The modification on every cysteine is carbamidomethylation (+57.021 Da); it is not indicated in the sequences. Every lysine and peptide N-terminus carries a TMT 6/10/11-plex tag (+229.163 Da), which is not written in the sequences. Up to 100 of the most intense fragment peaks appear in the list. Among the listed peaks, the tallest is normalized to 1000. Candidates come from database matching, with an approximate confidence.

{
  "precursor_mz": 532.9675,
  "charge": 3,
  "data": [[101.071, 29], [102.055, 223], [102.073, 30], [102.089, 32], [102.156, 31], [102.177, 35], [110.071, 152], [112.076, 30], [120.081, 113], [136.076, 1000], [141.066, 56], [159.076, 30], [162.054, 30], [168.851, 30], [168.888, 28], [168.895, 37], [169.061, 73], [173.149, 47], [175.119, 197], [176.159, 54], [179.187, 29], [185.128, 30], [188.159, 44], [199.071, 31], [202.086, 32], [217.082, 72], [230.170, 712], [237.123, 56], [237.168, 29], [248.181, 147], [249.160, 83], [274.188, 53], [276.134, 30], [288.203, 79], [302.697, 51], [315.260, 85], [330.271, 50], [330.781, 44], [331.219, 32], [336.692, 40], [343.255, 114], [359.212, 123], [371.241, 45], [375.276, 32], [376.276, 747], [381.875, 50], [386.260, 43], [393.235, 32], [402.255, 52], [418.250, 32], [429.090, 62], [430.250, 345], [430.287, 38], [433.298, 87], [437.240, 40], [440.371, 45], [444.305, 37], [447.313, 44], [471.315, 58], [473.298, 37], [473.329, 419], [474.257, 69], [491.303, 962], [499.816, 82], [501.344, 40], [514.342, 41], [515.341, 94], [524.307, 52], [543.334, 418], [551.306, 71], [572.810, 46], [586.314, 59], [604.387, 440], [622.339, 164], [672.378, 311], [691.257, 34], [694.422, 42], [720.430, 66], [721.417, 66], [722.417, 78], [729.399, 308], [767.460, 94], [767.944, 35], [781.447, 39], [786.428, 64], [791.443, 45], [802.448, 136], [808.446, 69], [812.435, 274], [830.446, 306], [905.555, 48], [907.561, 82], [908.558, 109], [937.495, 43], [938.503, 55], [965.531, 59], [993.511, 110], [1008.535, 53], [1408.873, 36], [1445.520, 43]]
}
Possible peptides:
1. EAIEGTYIDK, firm
PTMs: only the fixed ones
Chemical formula: C66[13C]8H119N13[15N]2O23
Calculated mass: 1595.8812 Da
Matched intensity: 58%
Cleavages seen: 9 of 9
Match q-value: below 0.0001
Residues the ladder does not order: none
Assigned peaks:
y1	376.276
y2	491.303
y3	604.387
y3^2	302.697
b1	359.212
b2	430.250
b3	543.334
b4	672.378
b5	729.399
b6	830.446
b7	993.511
b6-H2O	812.435
a1	331.219
a2	402.255
a3	515.341
a6	802.448
int(GT-H2O)	141.066
int(GT)	159.076
int(AI)	185.128
immonium E	102.055
immonium Y	136.076
whole tag	230.170

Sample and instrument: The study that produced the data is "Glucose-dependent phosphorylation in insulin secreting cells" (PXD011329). Organism: Rattus norvegicus. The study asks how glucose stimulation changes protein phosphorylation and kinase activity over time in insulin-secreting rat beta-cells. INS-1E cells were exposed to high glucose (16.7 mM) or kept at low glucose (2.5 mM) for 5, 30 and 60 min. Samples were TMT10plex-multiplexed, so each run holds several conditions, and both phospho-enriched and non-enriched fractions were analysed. Sample conditions: strain: INS-1E; material: cell lysate; medium: Krebs-Ringer bicarbonate HEPES buffer; multiplexed conditions: high glucose 16.7 mM and low glucose 2.5 mM at 5, 30 and 60 min. Proteins were digested with trypsin. Which instrument? LTQ Orbitrap Elite.